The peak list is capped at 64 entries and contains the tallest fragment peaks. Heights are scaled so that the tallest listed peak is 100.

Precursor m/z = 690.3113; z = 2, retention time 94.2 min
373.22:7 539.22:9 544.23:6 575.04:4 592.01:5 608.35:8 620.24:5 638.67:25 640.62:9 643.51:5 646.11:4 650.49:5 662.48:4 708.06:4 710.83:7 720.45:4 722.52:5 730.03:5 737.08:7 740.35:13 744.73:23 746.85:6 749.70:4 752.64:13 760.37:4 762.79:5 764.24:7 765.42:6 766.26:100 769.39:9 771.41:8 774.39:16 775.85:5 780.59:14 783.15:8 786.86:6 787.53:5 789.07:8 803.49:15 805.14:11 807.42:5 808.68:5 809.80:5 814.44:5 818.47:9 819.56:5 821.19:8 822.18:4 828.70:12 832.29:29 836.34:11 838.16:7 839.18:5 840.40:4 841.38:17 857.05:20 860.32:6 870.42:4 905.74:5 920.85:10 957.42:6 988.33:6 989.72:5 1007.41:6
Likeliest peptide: DYLM[Oxidation]TPVGNPEGA, 0.90
PTMs: oxidation on M4
Formula: C59H90N14O22S
Precursor error: +0.4 ppm
Share of listed intensity explained: 13%
Cleavages seen: 4 of 12
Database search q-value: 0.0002
Observed mass: 1378.608 Da
Order not shown by the fragments: D1-M4, P6-V7, G8-N9, P10-A13
Fragment annotation: y4 at 373.22; b4 at 539.22; y6 at 544.23; y8 at 740.35; b7-H2O at 818.47; b7-H2O 13C at 819.56; b7 at 836.34; y9 at 841.38; b9 at 1007.41

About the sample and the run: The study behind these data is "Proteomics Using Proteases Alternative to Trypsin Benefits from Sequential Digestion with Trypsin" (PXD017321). The sample derives from Schizosaccharomyces pombe OY26. The sample: strain: oy26; material: whole cell lysate; extract: in-gel digest with AspN. Proteins were subjected to digestion with Asp-N. Spectra from LTQ Orbitrap Elite, fragmentation method CID. The fragment scans are low resolution (about ±0.5 m/z).